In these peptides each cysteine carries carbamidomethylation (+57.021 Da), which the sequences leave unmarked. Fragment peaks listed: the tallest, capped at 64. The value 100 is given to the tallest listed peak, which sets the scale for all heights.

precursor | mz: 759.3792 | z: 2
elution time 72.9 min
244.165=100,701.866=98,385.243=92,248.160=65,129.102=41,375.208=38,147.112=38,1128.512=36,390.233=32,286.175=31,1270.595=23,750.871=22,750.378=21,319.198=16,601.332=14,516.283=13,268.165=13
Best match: DLRDGATGNIDAATK (highly likely, 90%)
Modifications: none
Formula: C61H104N20O25
Monoisotopic mass: 1516.7481 Da
Precursor error: -2.8 ppm
Bond coverage: 5 of 14
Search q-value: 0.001
Source protein: Large ribosomal subunit protein uL18 (rplR, Q88QL9)
Location: 58-72
Organism: Pseudomonas putida
Observed mass: 1516.744 Da
Peaks accounted for:
y1-H2O 129.102
y1 147.112
y2 248.160
y3 319.198
y4 390.233
y14++ 701.866
precursor-H2O++ 750.378
precursor-NH3++ 750.871
b11 1128.512
b13 1270.595

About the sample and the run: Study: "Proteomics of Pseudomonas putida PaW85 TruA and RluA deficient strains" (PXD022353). The sample derives from Pseudomonas putida KT2440. Recorded for this sample: strain: PaW85 (KT2440 isogenic); material: whole cells; genotype: rluA deletion; medium: M9 glucose + casamino acids; time: mid-log phase. Cleaved with trypsin. The spectra were recorded on LTQ Orbitrap XL.